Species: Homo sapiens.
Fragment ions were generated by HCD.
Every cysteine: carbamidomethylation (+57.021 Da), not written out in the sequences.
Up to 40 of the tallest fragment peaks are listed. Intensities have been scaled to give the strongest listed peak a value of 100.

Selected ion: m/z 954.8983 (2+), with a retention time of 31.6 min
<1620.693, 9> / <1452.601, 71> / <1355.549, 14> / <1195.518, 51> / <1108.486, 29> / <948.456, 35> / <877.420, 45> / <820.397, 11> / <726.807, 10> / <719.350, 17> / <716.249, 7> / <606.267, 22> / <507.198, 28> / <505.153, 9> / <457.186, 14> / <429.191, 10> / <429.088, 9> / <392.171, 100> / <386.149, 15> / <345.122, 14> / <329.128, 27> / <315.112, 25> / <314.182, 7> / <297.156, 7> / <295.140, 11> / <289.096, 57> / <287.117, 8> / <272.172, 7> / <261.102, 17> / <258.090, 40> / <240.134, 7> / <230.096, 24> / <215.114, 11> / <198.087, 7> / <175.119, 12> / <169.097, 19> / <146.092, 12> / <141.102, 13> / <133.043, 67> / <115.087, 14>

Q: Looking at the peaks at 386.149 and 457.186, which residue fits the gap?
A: The match is alanine (A): gap 71.037, residue mass 71.037.

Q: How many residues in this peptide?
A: 18 residues long.

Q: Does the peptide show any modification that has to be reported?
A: None.

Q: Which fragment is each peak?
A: y1 = 175.119; y3 = 392.171; y4 = 507.198; y5 = 606.267; y6 = 719.350; y7 = 820.397; y8 = 877.420; y9 = 948.456; y10 = 1108.486; y11 = 1195.518; y12 = 1355.549; y13 = 1452.601; y13²⁺ = 726.807; y15 = 1620.693; b3 = 289.096; b4 = 386.149; b5 = 457.186; y2-NH3 = 215.114; a3 = 261.102; a5 = 429.191; internal PA-CO = 141.102; internal PA = 169.097; internal CP-CO = 230.096; internal CP = 258.090; internal GCP = 315.112; internal CPA = 329.128; internal PCS = 345.122; internal PCSC = 505.153; imm(C(cam)) = 133.043

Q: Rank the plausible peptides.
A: AGCPAPCSCAGTLVDCGR
Confidence: very strong

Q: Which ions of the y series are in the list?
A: y1, y3, y4, y5, y6, y7, y8, y9, y10, y11, y12, y13 and y15.